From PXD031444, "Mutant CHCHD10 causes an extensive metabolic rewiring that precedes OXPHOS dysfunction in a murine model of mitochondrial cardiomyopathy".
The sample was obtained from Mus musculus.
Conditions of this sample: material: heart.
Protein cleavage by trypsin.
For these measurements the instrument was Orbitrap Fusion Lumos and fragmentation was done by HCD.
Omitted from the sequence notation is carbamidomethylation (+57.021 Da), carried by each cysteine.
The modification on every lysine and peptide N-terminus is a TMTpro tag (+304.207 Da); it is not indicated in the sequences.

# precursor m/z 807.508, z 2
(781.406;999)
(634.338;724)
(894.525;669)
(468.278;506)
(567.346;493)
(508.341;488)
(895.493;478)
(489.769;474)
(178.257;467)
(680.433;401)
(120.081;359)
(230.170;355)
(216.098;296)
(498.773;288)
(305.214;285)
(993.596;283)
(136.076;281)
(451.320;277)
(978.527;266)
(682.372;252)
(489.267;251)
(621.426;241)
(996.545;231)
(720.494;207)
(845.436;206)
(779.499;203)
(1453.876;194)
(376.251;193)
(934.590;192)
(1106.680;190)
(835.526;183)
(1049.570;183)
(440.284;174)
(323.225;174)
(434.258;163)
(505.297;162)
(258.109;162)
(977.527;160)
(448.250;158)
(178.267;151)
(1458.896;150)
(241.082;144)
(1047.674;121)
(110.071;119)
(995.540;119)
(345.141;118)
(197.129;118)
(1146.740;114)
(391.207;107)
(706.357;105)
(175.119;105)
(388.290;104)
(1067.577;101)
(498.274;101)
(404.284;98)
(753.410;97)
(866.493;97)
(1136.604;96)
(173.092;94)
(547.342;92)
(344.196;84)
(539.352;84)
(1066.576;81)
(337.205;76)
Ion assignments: 451.32 y1 +K, 508.34 y2 +G, 621.43 y3 +I, 720.49 y4 +V, 835.53 y5 +D, 934.59 y6 +V, 1047.67 y7 +I, 1146.74 y8 +V, 468.28 b1 +Y, 567.35 b2 +V, 680.43 b3 +I, 779.50 b4 +V, 894.53 b5 +D, 993.60 b6 +V, 1106.68 b7 +I, 440.28 a1, 539.35 a2, 136.08 Y immonium, 305.21 tag ion
Peptide: YVIVDVIGK
Chance of being right: 0.99
Theoretical neutral mass: 1613.0049 Da
Intensity explained: 36%
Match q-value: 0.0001
Protein match: Acetyl-CoA carboxylase 2 (Acacb, E9Q4Z2)
Protein positions: 1881-1889
Stretches of unproven order: none
Further peaks fit a co-eluting peptide: AEEFLTASQEAL/2 at m/z 806.92, with 505.30 b2, 634.34 b3, 781.41 b4, 995.54 b6, 1066.58 b7